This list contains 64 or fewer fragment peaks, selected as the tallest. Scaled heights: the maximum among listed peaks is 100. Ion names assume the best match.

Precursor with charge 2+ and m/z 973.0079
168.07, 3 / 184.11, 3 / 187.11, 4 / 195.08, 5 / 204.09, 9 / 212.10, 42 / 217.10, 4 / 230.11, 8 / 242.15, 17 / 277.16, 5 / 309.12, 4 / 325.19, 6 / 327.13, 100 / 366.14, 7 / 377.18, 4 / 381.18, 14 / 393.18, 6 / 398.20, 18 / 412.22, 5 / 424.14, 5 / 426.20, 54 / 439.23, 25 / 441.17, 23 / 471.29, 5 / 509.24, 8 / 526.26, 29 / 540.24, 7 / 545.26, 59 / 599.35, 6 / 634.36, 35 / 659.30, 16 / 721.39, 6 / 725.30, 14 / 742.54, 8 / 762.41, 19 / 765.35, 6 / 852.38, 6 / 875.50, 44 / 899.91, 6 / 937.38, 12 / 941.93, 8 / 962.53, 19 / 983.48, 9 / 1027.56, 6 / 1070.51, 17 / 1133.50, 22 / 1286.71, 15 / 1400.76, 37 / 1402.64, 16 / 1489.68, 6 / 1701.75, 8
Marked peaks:
- 545.26: y5
- 659.30: y6 +N
- 983.48: y9 +PNL
- 1070.51: y10 +S
- 242.15: b2 +LQ
- 471.29: b4 +KT
- 599.35: b5 +Q
- 762.41: b6 +Y
- 875.50: b7 +I
- 962.53: b8 +S
- 1286.71: b11 +PNL
- 1400.76: b12 +N
- 325.19: internal-PNL
- 327.13: internal-PND
- 393.18: internal-TQY
- 412.22: internal-ISPN
- 426.20: internal-PNDV
- 439.23: internal-PNLN
- 441.17: internal-NPND
Potential peptides:
1) LQKTQYISPNLNPNDVT	very strong
Calculated monoisotopic mass: 1943.9953 Da
Precursor error: +3.1 ppm
Backbone bonds with an ion: 8 of 16
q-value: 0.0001
Organism: Mus musculus
Observed mass: 1944.001 Da
Order taken from the database: L1-Q2, K3-T4, P9-L11, P13-T17

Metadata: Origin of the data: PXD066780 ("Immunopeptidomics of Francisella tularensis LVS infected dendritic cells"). Take into account that no protease digestion was applied to these peptides. For these measurements the instrument was Q Exactive.